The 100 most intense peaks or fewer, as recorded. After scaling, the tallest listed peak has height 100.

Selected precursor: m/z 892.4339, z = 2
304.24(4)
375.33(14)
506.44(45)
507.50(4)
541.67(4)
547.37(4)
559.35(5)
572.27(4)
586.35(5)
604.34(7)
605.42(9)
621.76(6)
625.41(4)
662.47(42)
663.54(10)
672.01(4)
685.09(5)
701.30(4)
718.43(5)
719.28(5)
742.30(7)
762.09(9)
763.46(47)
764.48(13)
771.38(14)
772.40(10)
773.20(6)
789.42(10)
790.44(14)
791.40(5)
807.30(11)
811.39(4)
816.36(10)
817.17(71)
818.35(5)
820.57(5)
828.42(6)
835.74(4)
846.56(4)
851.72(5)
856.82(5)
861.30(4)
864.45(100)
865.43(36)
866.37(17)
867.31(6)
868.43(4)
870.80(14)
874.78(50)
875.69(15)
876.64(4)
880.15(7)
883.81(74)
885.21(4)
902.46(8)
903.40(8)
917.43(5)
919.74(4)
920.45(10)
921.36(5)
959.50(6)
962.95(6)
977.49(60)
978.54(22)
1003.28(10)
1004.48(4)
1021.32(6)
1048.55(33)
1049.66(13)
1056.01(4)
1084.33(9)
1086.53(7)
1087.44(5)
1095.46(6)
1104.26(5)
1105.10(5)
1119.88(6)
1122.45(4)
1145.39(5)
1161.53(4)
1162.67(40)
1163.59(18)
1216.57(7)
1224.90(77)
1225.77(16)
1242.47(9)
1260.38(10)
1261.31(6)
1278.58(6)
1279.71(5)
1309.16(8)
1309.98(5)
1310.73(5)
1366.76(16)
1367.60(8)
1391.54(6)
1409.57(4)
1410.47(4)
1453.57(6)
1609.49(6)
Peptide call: WGSSGFNALTTGVMAER, fairly high
Precursor error: +9.7 ppm
Cleavages seen: 11 of 16
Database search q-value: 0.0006
Residues whose order the peaks leave open: W1-S4, G5-F6, E16-R17
Peak assignments: 304.24 y2 | 375.33 y3 | 506.44 y4 | 507.50 y4 isotope | 604.34 b6-H2O | 605.42 y5 | 662.47 y6 | 663.54 y6 isotope | 719.28 b7-NH3 | 762.09 y15-H2O^2+ | 763.46 y7 | 764.48 y7 isotope | 789.42 b8-H2O | 790.44 b8-NH3 or y16-H2O^2+ | 807.30 b8 | 846.56 y8-H2O | 864.45 y8 | 865.43 y8 isotope | 883.81 parent-H2O^2+ | 902.46 b9-H2O | 903.40 b9-NH3 | 920.45 b9 | 921.36 b9 isotope | 959.50 y9-H2O | 977.49 y9 | 978.54 y9 isotope | 1048.55 y10 | 1049.66 y10 isotope | 1122.45 b11 | 1161.53 b12-H2O | 1162.67 y11 | 1163.59 y11 isotope | 1278.58 b13 | 1279.71 b13 isotope | 1366.76 y13 | 1367.60 y13 isotope | 1409.57 b14 | 1410.47 b14 isotope

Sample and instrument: The study's record names Bathymodiolus thermophilus and Bathymodiolus azoricus. Recorded for this sample: material: gill tissue. Protein digestion was performed with trypsin. The fragment scans are low resolution (about ±0.5 m/z).